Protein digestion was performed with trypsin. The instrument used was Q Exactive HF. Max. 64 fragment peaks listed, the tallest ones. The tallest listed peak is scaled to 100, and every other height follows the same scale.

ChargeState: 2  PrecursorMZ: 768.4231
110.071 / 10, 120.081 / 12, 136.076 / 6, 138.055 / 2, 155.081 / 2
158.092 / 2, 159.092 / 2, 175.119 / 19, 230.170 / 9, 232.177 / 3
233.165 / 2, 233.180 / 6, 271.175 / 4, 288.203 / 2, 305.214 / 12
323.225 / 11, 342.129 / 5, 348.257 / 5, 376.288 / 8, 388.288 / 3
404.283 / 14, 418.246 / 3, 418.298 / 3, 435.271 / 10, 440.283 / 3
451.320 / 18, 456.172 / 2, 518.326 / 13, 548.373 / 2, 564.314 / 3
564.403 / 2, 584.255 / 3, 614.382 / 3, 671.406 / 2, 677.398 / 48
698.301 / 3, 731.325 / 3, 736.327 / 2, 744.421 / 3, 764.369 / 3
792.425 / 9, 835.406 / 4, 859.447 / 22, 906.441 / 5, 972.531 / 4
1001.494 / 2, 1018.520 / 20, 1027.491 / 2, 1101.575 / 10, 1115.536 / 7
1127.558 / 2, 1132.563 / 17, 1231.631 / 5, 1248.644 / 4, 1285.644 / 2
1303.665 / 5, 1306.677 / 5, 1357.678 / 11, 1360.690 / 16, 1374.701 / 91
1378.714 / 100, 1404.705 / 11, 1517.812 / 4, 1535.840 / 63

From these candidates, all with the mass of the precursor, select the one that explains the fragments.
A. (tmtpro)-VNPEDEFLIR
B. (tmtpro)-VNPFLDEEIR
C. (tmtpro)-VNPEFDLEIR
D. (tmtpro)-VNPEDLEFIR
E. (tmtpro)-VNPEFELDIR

Candidate D, (tmtpro)-VNPEDLEFIR.

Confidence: 99%
Assignments: 175.119 (y1), 288.203 (y2), 435.271 (y3), 564.314 (y4), 677.398 (y5), 792.425 (y6), 1018.520 (y8), 1132.563 (y9), 404.283 (b1), 518.326 (b2), 744.421 (b4), 859.447 (b5), 972.531 (b6), 1101.575 (b7), 1248.644 (b8), 158.092 (y1-NH3), 271.175 (y2-NH3), 418.246 (y3-NH3), 1001.494 (y8-NH3), 1115.536 (y9-NH3), 376.288 (a1), 1535.840 (parent), 342.129 (int(PED)), 456.172 (int(NPED)), 584.255 (int(PEDLE)), 731.325 (int(PEDLEF)), 120.081 (F immonium), 305.214 (whole tag)